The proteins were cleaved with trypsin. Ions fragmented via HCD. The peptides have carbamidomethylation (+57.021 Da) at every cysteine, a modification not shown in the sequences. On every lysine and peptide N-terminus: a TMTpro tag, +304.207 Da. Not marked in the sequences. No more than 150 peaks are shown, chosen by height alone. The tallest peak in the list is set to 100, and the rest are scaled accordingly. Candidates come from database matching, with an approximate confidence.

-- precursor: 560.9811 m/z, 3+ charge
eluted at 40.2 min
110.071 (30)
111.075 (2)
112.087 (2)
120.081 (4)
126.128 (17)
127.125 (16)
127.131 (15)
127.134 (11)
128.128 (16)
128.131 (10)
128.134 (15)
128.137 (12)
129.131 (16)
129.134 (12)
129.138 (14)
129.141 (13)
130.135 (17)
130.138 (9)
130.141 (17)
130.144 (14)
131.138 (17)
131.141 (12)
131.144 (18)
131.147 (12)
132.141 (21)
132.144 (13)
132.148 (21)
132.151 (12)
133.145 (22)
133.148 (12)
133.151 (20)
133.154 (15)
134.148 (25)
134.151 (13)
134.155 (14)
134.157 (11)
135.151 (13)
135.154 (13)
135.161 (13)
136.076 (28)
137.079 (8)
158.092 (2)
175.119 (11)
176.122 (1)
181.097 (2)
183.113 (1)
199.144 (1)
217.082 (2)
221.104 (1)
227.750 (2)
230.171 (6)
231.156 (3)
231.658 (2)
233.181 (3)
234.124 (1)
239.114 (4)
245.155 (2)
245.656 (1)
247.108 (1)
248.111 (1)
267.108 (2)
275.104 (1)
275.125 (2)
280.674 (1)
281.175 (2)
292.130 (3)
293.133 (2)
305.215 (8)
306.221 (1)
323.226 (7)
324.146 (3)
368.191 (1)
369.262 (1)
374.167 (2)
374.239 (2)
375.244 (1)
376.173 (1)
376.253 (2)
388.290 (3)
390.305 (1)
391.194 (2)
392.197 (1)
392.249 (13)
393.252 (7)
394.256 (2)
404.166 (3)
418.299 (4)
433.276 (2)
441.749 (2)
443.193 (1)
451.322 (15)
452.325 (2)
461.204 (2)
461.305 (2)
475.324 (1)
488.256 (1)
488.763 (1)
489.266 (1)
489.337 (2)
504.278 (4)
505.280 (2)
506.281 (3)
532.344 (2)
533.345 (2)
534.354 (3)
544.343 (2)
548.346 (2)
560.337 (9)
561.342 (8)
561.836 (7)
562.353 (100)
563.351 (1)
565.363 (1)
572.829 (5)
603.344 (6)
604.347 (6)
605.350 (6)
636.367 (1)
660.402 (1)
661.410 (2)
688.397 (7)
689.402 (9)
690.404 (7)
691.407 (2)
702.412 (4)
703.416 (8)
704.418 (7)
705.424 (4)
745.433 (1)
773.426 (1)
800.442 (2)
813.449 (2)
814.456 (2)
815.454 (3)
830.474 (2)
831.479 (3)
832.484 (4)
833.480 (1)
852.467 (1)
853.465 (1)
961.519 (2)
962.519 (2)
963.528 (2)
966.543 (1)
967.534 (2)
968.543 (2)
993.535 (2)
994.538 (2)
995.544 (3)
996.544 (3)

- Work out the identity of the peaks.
  y(1) +R 175.119; y(3) +SE 391.194; y(4) +L 504.278; y(5) +V 603.344; y(6) +V 702.412; y(7) +Q 830.474; y(8) +Y 993.535; b(1) +S 392.249; b(4) +PAQ 688.397; y(1)-NH3 158.092; y(3)-NH3 374.167; y(7)-NH3 813.449; a(2) 461.305; a(3) 532.344; a(4) 660.402; R-NH3 immonium 112.087; Y immonium 136.076; tag ion 305.215; reporter ion 126.128; reporter ion 127.125; reporter ion 127.131; reporter ion 127.134; reporter ion 128.128; reporter ion 128.131; reporter ion 128.134; reporter ion 128.137; reporter ion 129.131; reporter ion 129.134; reporter ion 129.138; reporter ion 129.141; reporter ion 130.135; reporter ion 130.138; reporter ion 130.141; reporter ion 130.144; reporter ion 131.138; reporter ion 131.141; reporter ion 131.144; reporter ion 131.147; reporter ion 132.141; reporter ion 132.144; reporter ion 132.148; reporter ion 132.151; reporter ion 133.145; reporter ion 133.148; reporter ion 133.151; reporter ion 133.154; reporter ion 134.148; reporter ion 134.151; reporter ion 134.155; reporter ion 134.157; reporter ion 135.151; reporter ion 135.154; reporter ion 135.161; Y immonium isotope 137.079; y(1) isotope 176.122; tag ion isotope 306.221; b(1) isotope 393.252; b(1) 2nd isotope 394.256; y(4) isotope 505.280

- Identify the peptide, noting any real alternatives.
  #1 SPAQYQVVLSER 0.99

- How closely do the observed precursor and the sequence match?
  +2.8 ppm, based on a calculated m/z of 560.9795.

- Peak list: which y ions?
  y1, y3, y4, y5, y6, y7 and y8.

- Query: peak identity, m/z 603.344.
  Ion: y(5). m/z: 603.344. Corresponds to the last 5 residues (VLSER), charge 1+.